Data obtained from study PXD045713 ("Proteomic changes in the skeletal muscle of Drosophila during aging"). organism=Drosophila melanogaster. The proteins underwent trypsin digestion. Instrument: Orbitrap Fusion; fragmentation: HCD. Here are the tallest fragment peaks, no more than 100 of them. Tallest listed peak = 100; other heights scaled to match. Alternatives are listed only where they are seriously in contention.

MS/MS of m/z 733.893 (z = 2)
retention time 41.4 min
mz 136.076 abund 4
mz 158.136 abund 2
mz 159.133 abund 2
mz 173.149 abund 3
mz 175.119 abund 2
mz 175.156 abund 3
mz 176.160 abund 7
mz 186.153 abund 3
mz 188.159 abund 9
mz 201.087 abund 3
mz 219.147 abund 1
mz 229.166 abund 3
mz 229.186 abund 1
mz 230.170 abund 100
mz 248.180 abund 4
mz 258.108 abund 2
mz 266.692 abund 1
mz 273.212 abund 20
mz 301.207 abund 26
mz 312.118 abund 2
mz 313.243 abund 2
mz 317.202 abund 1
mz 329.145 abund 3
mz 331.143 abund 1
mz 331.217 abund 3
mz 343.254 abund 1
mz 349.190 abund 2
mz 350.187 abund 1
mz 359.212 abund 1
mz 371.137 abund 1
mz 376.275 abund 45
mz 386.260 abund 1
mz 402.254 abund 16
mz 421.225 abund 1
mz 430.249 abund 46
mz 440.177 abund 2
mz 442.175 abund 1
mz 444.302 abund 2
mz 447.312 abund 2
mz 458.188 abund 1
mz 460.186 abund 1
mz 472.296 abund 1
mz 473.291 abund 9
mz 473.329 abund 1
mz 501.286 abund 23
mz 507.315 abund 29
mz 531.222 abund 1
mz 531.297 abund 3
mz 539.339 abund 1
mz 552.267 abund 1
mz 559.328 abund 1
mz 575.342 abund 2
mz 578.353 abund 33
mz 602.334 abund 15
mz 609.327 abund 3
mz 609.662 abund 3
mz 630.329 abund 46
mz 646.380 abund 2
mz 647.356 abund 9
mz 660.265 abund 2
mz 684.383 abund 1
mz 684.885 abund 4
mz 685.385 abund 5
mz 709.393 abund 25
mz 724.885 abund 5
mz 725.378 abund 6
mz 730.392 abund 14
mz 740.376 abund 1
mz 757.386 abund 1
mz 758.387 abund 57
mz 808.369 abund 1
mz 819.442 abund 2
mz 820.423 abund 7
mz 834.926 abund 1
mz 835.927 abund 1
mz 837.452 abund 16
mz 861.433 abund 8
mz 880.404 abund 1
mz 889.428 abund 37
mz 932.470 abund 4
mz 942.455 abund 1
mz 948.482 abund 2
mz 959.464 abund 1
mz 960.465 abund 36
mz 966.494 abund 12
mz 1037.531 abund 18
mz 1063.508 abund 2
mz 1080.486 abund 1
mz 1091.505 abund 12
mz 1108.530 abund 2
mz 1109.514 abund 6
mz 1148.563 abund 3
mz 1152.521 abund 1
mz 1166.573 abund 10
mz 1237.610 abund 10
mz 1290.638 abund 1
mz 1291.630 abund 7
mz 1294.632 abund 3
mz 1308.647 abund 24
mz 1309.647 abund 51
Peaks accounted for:
201.087,int EA
230.170,whole tag
258.108,int EQ
273.212,a1
301.207,b1
329.145,int AEQ
331.143,int QMA
376.275,y1
402.254,a2
430.249,b2
458.188,int EAEQ
460.186,int AEQM
473.291,a3
501.286,b3
507.315,y2
578.353,y3
602.334,a4
630.329,b4
709.393,y4
724.885,p-H2O²⁺
725.378,p-NH3²⁺
730.392,a5
740.376,b5-H2O
758.387,b5
820.423,y5-NH3
837.452,y5
861.433,a6
889.428,b6
932.470,a7
942.455,b7-H2O
948.482,y6-H2O
960.465,b7
966.494,y6
1037.531,y7
1063.508,a8
1091.505,b8
1148.563,y8-H2O
1166.573,y8
Assignment: [TMT6plex]-AEAEQMAMK[TMT6plex] (0.99)
Modifications: a TMT 6/10/11-plex tag on the N-terminus and a TMT 6/10/11-plex tag on K9; Chemical formula: C56[13C]8H109N13[15N]2O19S2; Share of listed intensity explained: 75%; Protein: Flotillin-1 (Flo1, O61491); Location: 336-344; Protein's organism: Drosophila melanogaster; Neutral mass: 1465.771 Da; Order not shown by the fragments: none